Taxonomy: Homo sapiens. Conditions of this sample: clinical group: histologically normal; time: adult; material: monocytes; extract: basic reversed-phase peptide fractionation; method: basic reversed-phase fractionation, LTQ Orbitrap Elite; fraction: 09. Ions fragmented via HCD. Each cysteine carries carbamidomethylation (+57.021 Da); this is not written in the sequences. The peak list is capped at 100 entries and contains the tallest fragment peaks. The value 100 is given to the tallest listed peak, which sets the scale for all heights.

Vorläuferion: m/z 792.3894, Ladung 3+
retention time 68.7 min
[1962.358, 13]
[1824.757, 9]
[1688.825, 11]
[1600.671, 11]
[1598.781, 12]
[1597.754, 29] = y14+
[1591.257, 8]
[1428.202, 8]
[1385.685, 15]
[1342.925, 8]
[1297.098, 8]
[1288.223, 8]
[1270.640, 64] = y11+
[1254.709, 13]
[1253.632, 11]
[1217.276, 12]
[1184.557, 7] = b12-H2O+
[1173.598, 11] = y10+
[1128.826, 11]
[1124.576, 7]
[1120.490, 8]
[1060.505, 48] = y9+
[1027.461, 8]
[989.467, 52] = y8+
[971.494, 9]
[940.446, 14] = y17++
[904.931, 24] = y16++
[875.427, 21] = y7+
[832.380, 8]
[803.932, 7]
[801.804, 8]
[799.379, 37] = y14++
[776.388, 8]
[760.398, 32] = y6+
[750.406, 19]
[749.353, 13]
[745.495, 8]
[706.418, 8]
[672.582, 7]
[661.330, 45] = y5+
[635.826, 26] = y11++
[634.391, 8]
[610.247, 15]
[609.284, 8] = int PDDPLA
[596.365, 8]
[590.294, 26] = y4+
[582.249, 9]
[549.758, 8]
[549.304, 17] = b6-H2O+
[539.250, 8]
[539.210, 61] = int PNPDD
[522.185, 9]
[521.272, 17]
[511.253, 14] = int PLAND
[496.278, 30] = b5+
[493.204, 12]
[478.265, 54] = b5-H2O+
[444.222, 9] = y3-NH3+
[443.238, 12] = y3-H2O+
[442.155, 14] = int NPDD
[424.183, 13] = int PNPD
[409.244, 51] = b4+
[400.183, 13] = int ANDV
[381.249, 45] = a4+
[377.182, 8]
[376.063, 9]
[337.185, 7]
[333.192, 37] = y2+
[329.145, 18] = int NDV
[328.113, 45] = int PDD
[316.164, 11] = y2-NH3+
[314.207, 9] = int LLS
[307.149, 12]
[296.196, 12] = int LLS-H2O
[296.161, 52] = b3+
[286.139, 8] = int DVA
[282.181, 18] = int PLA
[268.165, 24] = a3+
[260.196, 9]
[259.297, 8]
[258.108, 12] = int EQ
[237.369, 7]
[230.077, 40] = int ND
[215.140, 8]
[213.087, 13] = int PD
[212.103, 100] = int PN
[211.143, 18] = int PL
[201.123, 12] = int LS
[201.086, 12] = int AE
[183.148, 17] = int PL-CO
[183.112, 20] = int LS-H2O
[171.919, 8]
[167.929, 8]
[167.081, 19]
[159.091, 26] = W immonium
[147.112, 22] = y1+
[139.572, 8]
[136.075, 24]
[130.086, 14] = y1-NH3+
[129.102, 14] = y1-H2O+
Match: [Gln->pyro-Glu]-QALLSAPNPDDPLANDVAEQWK
Confidence: 99%
Formula: C105H159N27O36
Precursor error: +1.0 ppm
Cleavages seen: 15 of 21
Species: Homo sapiens
Precursor neutral mass: 2374.146 Da
Order not shown by the fragments: Q1-L3, P7-N8, P9-D11, E19-Q20